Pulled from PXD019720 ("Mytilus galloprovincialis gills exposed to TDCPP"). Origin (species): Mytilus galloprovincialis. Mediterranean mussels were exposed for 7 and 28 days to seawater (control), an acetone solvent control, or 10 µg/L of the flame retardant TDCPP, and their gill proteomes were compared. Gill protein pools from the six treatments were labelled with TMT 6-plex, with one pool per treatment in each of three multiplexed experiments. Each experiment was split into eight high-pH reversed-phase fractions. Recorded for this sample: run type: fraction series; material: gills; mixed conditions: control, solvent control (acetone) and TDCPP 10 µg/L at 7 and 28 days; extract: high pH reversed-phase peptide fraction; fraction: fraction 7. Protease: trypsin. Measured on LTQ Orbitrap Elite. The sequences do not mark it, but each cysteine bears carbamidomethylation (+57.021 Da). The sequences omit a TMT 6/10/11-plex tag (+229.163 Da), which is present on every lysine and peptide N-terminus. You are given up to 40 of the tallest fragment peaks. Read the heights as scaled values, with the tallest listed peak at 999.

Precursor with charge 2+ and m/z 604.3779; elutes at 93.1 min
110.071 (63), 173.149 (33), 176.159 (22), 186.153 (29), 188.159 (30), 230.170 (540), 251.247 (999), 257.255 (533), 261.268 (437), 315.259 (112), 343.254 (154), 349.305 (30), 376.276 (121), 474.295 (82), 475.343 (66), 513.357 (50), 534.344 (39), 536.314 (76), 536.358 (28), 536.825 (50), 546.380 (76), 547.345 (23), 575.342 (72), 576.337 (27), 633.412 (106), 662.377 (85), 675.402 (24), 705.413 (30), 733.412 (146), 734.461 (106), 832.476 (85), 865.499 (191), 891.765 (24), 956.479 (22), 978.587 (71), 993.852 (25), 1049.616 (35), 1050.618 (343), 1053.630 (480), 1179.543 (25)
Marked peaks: 376.276 is y1 +K | 475.343 is y2 +V | 546.380 is y3 +A | 633.412 is y4 +S | 734.461 is y5 +T | 865.499 is y6 +M | 343.254 is b1 +I | 474.295 is b2 +M | 575.342 is b3 +T | 662.377 is b4 +S | 733.412 is b5 +A | 832.476 is b6 +V | 315.259 is a1 | 547.345 is a3 | 705.413 is a5 | 230.170 is cleaved tag
Top candidate: IMTSAVK
Certainty: firm
Not ruled out: n/a
Modifications: only the fixed ones; Molecular formula: C48[13C]8H100N10[15N]2O14S; Protein: Uncharacterized protein (MGAL_10B005637, A0A8B6FYG0); Residues: 688-694; Taxon: Mytilus galloprovincialis; Observed mass: 1206.741 Da; Residues the ladder does not order: none